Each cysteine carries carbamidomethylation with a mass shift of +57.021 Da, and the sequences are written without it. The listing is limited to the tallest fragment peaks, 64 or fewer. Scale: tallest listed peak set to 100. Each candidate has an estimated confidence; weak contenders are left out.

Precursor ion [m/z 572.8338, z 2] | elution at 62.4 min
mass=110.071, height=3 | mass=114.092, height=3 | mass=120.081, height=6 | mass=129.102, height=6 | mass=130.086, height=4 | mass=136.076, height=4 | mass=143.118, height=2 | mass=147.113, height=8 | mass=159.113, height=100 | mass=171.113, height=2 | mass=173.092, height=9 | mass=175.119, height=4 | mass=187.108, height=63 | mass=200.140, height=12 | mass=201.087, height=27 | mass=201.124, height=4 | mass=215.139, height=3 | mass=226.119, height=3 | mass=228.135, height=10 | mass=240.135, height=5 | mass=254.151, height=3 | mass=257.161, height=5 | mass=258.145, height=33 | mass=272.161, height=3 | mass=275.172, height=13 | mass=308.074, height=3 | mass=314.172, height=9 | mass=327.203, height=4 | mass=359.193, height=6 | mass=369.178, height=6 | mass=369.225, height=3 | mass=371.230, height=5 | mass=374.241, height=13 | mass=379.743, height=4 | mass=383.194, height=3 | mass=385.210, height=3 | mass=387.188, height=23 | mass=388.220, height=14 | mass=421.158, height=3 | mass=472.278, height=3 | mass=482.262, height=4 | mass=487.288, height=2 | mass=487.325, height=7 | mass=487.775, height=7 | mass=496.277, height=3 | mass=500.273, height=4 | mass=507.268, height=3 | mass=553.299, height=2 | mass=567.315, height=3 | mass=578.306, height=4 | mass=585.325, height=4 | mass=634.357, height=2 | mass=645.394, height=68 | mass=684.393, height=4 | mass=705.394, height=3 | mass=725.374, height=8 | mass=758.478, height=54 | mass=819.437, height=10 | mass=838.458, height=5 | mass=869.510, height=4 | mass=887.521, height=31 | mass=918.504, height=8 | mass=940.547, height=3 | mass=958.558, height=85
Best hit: SVAEIASLVQK - 0.99
Modifications: none | Chemical formula: C50H89N13O17 | Precursor error: +2.7 ppm | Share of listed intensity explained: 81% | Backbone bonds with an ion: 8 of 10 | Order taken from the database: S1-V2, A6-S7
Fragment annotation:
ion	m/z
y1	147.113
y2	275.172
y3	374.241
y4	487.325
y6	645.394
y7	758.478
y7 2+	379.743
y8	887.521
y9	958.558
b2	187.108
b3	258.145
b4	387.188
b5	500.273
y1-H2O	129.102
y1-NH3	130.086
y2-H2O	257.161
y7-NH3 2+	371.230
y8-H2O	869.510
y9-H2O	940.547
b3-H2O	240.135
b4-H2O	369.178
b5-H2O	482.262
b6-H2O	553.299
a2	159.113
a4	359.193
a5	472.278
internal VA-CO	143.118
internal VA	171.113
internal AE-CO	173.092
internal AE	201.087
internal SL	201.124
internal IAS-H2O	254.151
internal IAS	272.161
internal AEI	314.172
internal AEIA	385.210
Likely interfering peptide: NLVNAFVPSGK (2+), giving b2 228.135, b3 327.203, y4 388.220, y5 487.288, y6 634.357, y7 705.394, y8 819.437, y9 918.504

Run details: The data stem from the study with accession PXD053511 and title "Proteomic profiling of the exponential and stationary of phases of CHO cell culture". Source species: Cricetulus griseus. Conditions of this sample: strain: CHO-K1GS (non-antibody producing); material: cell pellet; medium: CD FortiCHO with 4 mM L-glutamine; treatment: cycloheximide before harvest; dose: 100 µg/ml for 5 min; time: 96 h (exponential phase). The enzyme used for digestion was trypsin. Spectra from Orbitrap Eclipse, fragmentation method HCD.